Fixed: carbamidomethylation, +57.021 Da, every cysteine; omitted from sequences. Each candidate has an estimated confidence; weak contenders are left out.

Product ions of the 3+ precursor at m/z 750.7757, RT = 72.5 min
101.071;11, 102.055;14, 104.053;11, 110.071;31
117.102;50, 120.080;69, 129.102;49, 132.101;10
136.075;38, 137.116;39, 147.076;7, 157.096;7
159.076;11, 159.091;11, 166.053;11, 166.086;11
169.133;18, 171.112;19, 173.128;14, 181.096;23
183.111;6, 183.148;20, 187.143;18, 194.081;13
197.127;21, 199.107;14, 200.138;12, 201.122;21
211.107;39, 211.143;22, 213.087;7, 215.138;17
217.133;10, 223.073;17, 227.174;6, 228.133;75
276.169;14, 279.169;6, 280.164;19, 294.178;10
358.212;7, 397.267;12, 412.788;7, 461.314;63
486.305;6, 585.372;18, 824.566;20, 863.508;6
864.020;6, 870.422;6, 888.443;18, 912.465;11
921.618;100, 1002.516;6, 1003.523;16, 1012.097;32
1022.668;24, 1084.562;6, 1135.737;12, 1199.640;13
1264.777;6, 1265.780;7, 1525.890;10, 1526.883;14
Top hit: VQPTVSLGGFEITPPVVLRLK
Confidence: 0.90
Next best: -
Mass error: -4.2 ppm; Bonds covered: 8 of 20; From protein: Nucleophosmin (NPM1, P06748); Species: Homo sapiens; Residues whose order the peaks leave open: V1-Q2, P3-V5, S6-L7, G8-F10, P15-K21
Fragment matches:
824.566 y7
412.788 y7^2
921.618 y8 +P
461.314 y8^2
1022.668 y9 +T
1135.737 y10 +I
1264.777 y11 +E
1525.890 y14 +GGF
863.508 y16^2 +SL
1012.097 y19^2 +PTV
228.133 b2 +VQ
129.102 y1-18
211.107 b2-17
200.138 a2
294.178 internal PPV
101.071 imm(Q)
102.055 imm(E)
120.080 imm(F)
1265.780 y11+i
1526.883 y14+i

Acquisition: Species sampled: Homo sapiens. Sample details: material: cell lysate; method: SILAC, Q Exactive; silac pair: MCF-10A vs MCF-7. Fragmentation method: HCD.